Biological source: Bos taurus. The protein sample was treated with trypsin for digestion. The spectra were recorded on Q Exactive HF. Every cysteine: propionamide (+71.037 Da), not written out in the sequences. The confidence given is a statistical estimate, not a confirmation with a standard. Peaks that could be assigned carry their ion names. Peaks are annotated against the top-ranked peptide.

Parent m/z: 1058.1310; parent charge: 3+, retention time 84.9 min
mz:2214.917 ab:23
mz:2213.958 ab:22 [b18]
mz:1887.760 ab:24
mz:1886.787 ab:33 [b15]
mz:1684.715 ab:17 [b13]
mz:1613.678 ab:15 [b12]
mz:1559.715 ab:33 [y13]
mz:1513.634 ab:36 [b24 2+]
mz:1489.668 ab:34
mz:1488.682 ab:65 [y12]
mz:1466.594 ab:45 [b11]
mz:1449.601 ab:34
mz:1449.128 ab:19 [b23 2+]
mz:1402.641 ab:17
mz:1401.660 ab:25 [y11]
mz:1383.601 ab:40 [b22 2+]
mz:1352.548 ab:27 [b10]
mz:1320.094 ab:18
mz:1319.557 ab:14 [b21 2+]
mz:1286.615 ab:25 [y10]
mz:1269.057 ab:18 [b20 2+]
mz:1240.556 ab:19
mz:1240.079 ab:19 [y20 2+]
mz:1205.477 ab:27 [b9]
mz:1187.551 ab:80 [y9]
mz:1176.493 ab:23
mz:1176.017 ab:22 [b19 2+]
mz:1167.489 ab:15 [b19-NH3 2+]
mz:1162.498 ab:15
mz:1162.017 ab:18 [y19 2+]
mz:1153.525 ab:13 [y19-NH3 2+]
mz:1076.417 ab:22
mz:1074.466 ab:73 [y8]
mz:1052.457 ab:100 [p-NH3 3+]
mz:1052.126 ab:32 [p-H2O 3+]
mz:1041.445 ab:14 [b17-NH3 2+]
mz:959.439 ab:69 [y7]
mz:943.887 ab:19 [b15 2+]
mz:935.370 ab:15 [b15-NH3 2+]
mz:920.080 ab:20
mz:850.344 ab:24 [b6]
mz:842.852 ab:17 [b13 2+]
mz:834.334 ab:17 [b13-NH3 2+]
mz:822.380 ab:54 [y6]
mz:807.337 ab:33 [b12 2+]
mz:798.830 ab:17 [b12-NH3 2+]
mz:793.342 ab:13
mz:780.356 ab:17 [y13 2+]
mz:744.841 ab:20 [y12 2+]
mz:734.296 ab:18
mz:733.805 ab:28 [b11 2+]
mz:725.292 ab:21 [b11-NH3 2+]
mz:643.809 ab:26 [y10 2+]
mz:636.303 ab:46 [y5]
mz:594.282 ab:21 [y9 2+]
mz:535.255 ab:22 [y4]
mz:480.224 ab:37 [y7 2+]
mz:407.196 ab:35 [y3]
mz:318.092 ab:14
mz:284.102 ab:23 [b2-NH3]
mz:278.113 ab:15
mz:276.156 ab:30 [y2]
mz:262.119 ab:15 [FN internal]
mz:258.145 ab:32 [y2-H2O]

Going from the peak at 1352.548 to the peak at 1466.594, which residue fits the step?
Gap 114.046: asparagine (N), residue mass 114.043.

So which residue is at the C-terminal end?
K, lysine.

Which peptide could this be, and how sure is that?
WNDYDRPEEFNFASDVLDHWTQMEK (99%)

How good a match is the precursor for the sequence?
The computed m/z is 1058.1296; the error is therefore +1.4 ppm.

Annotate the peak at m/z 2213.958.
Assignment for m/z 2213.958: b18, i.e. the first 18 residues (WNDYDRPEEFNFASDVLD), charge 1+.